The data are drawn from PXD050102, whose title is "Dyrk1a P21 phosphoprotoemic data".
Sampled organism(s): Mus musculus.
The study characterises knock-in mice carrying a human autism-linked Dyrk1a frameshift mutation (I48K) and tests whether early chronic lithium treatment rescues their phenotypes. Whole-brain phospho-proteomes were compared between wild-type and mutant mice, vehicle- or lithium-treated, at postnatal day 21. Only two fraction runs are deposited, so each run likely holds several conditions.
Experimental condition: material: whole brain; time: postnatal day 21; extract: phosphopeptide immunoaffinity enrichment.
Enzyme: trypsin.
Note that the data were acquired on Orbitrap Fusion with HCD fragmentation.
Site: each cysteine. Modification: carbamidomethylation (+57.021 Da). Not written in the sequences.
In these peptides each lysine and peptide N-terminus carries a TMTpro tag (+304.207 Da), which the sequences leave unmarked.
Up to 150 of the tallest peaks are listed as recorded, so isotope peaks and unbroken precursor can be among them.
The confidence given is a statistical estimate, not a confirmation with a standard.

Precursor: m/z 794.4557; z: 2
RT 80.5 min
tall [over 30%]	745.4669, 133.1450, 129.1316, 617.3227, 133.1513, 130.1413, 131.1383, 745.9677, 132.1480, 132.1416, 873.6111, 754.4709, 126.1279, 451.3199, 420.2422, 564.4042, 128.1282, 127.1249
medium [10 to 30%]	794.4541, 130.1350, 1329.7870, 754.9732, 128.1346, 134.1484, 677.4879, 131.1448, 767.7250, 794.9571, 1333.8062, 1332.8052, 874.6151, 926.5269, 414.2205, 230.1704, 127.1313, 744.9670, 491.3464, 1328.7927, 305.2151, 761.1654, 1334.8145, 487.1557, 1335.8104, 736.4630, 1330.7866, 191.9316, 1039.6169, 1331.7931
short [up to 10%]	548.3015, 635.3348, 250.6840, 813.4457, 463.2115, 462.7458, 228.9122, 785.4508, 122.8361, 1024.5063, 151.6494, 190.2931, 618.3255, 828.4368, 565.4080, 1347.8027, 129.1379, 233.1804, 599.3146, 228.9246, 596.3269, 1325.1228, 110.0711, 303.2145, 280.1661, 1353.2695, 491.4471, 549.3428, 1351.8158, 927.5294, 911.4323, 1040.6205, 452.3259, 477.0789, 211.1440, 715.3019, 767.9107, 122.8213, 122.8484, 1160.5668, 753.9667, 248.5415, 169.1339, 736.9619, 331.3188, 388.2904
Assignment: DQS(+79.97)PVILK
Match probability: 99%
Molecular formula: C56[13C]14H121N12[15N]4O22P; Bond coverage: 6 of 7; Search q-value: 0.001; Protein match: Erythrocyte membrane protein band 4.1 like 1 (Epb41l1, E9PV14); Protein positions: 1008-1015; Taxon: Mus musculus; Neutral mass: 1586.897 Da
Fragment ions:
m/z 451.3199: y1
m/z 564.4042: y2
m/z 677.4879: y3
m/z 873.6111: y5
m/z 420.2422: b1
m/z 548.3015: b2
m/z 715.3019: b3
m/z 911.4323: b5
m/z 1024.5063: b6
m/z 617.3227: b3-H3PO4
m/z 813.4457: b5-H3PO4
m/z 926.5269: b6-H3PO4
m/z 1039.6169: b7-H3PO4
m/z 745.4669: prec-H3PO4++
m/z 785.4508: prec-H2O++
m/z 794.4541: prec++
m/z 305.2151: whole tag
m/z 126.1279: reporter
m/z 127.1249: reporter
m/z 127.1313: reporter
m/z 128.1282: reporter
m/z 128.1346: reporter
m/z 129.1316: reporter
m/z 129.1379: reporter
m/z 130.1350: reporter
m/z 130.1413: reporter
m/z 131.1383: reporter
m/z 131.1448: reporter
m/z 132.1416: reporter
m/z 132.1480: reporter
m/z 133.1450: reporter
m/z 133.1513: reporter
m/z 134.1484: reporter
m/z 452.3259: y1 isotope
m/z 565.4080: y2 isotope
m/z 618.3255: b3-H3PO4 isotope
m/z 745.9677: prec-H3PO4++ isotope
m/z 794.9571: prec++ isotope
m/z 874.6151: y5 isotope
m/z 927.5294: b6-H3PO4 isotope
m/z 1040.6205: b7-H3PO4 isotope